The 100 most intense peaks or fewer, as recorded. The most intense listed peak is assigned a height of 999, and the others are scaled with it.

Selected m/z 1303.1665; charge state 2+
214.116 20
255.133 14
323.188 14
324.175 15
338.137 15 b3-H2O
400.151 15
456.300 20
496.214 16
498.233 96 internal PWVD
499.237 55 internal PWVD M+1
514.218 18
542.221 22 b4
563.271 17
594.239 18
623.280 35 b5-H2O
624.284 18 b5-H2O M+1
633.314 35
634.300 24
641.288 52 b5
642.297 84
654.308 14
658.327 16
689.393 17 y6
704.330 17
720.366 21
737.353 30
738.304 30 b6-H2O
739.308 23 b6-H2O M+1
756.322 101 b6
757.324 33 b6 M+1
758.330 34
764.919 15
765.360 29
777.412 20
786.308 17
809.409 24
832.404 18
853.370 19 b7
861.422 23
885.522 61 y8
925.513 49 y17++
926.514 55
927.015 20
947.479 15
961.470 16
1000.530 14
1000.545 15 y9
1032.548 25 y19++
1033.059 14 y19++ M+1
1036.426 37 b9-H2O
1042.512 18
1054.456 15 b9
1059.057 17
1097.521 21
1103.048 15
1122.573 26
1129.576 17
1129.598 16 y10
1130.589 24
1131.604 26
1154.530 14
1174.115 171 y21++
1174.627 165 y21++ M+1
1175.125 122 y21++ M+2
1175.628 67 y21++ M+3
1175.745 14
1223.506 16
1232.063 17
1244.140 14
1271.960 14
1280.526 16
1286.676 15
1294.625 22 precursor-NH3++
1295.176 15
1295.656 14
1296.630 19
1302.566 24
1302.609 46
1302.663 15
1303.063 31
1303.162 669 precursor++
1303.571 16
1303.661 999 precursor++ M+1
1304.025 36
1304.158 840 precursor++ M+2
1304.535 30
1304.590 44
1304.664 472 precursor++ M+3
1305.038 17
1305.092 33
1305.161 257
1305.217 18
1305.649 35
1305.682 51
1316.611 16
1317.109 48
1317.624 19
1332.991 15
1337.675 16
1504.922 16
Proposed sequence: EEPWVDPNSPVLLEDPVLC(pam)ALAK (0.90)
Monoisotopic mass: 2604.3145 Da
Precursor mass error: +1.5 ppm
Share of listed intensity explained: 70%
Bond coverage: 10 of 22
Neutral mass: 2604.318 Da
Residues the ladder does not order: P3-W4, N8-S9, P10-L13, P16-V17, L18-K23

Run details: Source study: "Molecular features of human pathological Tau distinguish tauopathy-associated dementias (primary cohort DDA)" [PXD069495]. Biological source: Homo sapiens. Conditions of this sample: material: cerebral cortex; clinical group: chronic traumatic encephalopathy; extract: sarkosyl-insoluble fraction. The protease used was trypsin. MS instrument: timsTOF Pro.